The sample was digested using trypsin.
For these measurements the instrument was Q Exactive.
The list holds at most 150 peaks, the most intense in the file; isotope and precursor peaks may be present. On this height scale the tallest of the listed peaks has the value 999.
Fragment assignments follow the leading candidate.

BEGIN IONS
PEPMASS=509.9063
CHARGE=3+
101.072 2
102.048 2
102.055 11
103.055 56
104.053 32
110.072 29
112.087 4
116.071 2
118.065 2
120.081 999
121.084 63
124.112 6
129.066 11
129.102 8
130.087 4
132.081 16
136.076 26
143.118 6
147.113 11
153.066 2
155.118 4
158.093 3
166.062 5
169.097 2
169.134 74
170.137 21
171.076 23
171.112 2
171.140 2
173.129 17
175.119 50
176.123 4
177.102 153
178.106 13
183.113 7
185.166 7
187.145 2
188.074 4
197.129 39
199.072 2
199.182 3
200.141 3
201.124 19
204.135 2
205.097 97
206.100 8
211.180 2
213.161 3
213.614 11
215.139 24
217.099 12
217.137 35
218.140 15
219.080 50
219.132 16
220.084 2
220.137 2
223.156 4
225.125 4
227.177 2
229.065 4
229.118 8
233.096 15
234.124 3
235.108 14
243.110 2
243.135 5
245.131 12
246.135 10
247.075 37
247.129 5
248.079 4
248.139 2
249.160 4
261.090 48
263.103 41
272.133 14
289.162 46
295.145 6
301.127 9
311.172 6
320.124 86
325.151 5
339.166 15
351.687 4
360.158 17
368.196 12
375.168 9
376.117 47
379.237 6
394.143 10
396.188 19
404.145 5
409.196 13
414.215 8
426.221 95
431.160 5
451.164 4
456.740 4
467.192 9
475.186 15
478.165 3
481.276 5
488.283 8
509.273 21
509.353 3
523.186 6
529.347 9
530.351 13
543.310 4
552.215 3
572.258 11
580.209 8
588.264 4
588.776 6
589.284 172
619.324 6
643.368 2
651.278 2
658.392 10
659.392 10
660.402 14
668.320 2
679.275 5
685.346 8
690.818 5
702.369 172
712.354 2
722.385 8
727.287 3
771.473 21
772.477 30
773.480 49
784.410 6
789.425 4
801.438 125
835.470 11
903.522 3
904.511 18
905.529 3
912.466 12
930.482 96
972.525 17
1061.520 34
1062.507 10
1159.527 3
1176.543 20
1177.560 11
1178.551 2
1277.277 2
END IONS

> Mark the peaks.
175.119 is y1+; 289.162 is y2+; 426.221 is y3+; 213.614 is y3++; 589.284 is y4+; 295.145 is y4++; 702.369 is y5+; 351.687 is y5++; 801.438 is y6+; 930.482 is y7+; 1061.520 is y8+; 1176.543 is y9+; 588.776 is y9++; 690.818 is y11++; 205.097 is b2+; 467.192 is b4+; 158.093 is y1-NH3+; 272.133 is y2-NH3+; 409.196 is y3-NH3+; 572.258 is y4-NH3+; 685.346 is y5-NH3+; 784.410 is y6-NH3+; 912.466 is y7-H2O+; 456.740 is y7-H2O++; 1159.527 is y9-NH3+; 177.102 is a2+; 185.166 is internal VL-CO; 201.124 is internal EV-CO; 213.161 is internal VL; 219.080 is internal DM-CO; 229.118 is internal EV; 233.096 is internal ME-CO; 235.108 is internal FD-CO; 247.075 is internal DM; 261.090 is internal ME; 263.103 is internal FD; 301.127 is internal YH; 320.124 is internal GFD; 360.158 is internal MEV; 376.117 is internal DME; 394.143 is internal FDM; 414.215 is internal LYH; 451.164 is internal GFDM; 475.186 is internal DMEV; 523.186 is internal FDME; 102.055 is imm. E; 104.053 is imm. M; 110.072 is imm. H; 112.087 is imm. R-NH3; 120.081 is imm. F; 136.076 is imm. Y; 121.084 is imm. F M+1; 176.123 is y1+ M+1; 178.106 is a2+ M+1; 206.100 is b2+ M+1; 220.084 is internal DM-CO M+1; 248.079 is internal DM M+1

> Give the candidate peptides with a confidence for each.
FGFDMEVLYHNR [very high]

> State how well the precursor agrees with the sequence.
Theoretical m/z = 509.9065, thus error = -0.4 ppm.

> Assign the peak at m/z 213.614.
The signal at m/z 213.614 is annotated y3++: the last 3 residues (HNR), charge 2+.